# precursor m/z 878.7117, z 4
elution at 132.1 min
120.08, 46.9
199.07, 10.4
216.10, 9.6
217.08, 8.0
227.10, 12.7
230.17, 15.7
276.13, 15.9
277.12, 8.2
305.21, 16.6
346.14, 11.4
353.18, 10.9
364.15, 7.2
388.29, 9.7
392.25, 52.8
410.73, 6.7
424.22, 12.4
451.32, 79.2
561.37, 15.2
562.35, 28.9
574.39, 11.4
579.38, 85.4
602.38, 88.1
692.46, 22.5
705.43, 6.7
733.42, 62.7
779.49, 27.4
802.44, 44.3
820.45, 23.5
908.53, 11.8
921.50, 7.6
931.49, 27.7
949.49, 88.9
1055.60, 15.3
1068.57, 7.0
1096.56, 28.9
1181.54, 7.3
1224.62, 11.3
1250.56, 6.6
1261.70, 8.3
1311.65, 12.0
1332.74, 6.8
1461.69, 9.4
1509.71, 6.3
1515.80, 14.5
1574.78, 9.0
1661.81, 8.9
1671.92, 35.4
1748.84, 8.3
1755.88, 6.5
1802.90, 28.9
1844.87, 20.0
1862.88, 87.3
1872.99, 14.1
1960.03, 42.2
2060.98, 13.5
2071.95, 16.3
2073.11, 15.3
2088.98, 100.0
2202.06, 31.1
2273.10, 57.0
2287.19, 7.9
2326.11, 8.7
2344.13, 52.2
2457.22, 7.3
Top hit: (tmtpro)-SPLMSEFQSQISSNPELAAIFESIQK(tmtpro) with a sodium ion in place of a proton (+21.982 Da) (unlocalised)
P(correct): 90%
Source protein: Cullin-associated NEDD8-dissociated protein 1 (Cand1, Q6ZQ38); Taxon: Mus musculus
Peaks accounted for: 120.08 imm F, 199.07 int. SE-H2O, 216.10 int. QS, 217.08 int. SE, 276.13 int. FQ, 277.12 int. EF, 305.21 tag ion, 346.14 int. SEF-H2O, 364.15 int. SEF, 392.25 b1, 451.32 y1, 561.37 y2-H2O, 562.35 y2-NH3, 574.39 a3, 579.38 y2, 602.38 b3, 692.46 y3, 705.43 a4, 733.42 b4, 779.49 y4, 802.44 b5-H2O, 820.45 b5, 908.53 y5, 921.50 a6, 931.49 b6-H2O, 949.49 b6, 1055.60 y6, 1068.57 a7, 1096.56 b7, 1224.62 b8, 1311.65 b9, 1671.92 y12, 1872.99 y14, 1960.03 y15, 2060.98 a16, 2071.95 b16-NH3, 2073.11 y16, 2088.98 b16, 2202.06 b17, 2273.10 b18, 2326.11 b19-H2O, 2344.13 b19, 2457.22 b20

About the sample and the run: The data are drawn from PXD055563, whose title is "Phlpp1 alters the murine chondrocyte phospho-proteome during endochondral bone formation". The sample was obtained from Mus musculus. Experimental condition: material: chondrocytes; extract: total protein (unenriched); fraction: 12. Proteolysis: trypsin. Tandem mass spectra were obtained on Orbitrap Fusion Lumos.